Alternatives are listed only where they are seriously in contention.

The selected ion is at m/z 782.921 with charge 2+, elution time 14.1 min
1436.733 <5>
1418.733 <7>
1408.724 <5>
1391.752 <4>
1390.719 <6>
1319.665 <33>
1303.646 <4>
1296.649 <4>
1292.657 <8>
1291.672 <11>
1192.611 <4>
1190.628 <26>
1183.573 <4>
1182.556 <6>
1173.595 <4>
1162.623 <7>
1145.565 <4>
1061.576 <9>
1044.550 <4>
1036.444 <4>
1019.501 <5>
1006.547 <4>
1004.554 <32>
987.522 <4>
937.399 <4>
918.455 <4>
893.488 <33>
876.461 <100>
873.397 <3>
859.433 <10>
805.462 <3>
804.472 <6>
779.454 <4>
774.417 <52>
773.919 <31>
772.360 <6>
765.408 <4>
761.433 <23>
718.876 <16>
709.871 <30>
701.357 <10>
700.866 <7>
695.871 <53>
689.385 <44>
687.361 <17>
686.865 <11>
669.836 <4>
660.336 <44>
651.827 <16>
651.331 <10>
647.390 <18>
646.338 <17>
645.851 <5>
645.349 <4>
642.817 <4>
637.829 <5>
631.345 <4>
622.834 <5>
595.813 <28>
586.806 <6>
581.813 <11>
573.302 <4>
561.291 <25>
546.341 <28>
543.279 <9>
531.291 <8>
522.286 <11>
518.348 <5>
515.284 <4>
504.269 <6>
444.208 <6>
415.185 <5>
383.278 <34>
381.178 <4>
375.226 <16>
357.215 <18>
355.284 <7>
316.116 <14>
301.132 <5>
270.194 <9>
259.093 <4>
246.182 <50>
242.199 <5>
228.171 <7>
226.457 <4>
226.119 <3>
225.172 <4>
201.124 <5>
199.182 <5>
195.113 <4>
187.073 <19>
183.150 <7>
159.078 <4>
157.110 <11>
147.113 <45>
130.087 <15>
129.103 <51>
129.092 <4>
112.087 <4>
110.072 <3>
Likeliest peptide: RLIYTNDKGEEVK
Confidence: 99%
Mods: none; Share of listed intensity explained: 78%; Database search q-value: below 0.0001
What each peak is: y1 (147.113), y2 (246.182), y3 (375.226), y4 (504.269), y5 (561.291), y6 (689.385), y8 (918.455), y9 (1019.501), b2 (270.194), b3 (383.278), b4 (546.341), b5 (647.390), b6 (761.433), b7 (876.461), b8 (1004.554), b9 (1061.576), b9^2+ (531.291), b10 (1190.628), b10^2+ (595.813), b11 (1319.665), b11^2+ (660.336), b12 (1418.733), b12^2+ (709.871), y1-18 (129.103), y1-17 (130.087), y2-18 (228.171), y3-18 (357.215), y5-18 (543.279), y12-18 (1390.719), y12-18^2+ (695.871), b7-17 (859.433), b8-17 (987.522), b9-17 (1044.550), b9-18^2+ (522.286), b10-17 (1173.595), b10-18^2+ (586.806), b11-18^2+ (651.331), b11-17^2+ (651.827), b12-18^2+ (700.866), b12-17^2+ (701.357), a2 (242.199), a3 (355.284), a4 (518.348), a10 (1162.623), a11 (1291.672), parent-18^2+ (773.919), int. GE-28 (159.078), int. GE (187.073), int. EE (259.093), int. GEE (316.116), int. GEEV (415.185), int. KGEE (444.208), immonium R-17 (112.087), parent-18^2+ M+1 (774.417)

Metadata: Protease: trypsin. Fragmentation type: HCD.